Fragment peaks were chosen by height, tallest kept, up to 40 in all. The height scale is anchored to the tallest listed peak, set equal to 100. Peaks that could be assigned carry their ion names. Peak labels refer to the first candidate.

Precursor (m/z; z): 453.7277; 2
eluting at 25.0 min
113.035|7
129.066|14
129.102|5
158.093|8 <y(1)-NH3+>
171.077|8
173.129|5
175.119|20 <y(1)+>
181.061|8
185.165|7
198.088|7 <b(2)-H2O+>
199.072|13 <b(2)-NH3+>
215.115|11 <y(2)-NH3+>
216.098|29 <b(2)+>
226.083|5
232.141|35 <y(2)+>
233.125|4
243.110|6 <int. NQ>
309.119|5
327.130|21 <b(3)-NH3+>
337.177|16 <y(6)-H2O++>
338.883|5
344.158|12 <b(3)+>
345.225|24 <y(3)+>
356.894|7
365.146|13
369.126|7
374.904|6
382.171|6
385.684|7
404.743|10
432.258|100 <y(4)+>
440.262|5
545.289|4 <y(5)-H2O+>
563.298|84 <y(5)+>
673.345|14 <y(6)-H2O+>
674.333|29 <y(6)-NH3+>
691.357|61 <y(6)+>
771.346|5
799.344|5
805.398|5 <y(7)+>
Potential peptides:
1. TNQMSIGR (0.99)
Formula: C35H63N13O13S; Bonds covered: 7 of 7; Protein: Bifunctional polynucleotide phosphatase/kinase (PNKP, Q96T60); Location: 217-224; Protein's organism: Homo sapiens; Observed mass: 905.441 Da; Residues the ladder does not order: none

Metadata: Organism of origin: Homo sapiens. MS/MS fragmentation: HCD.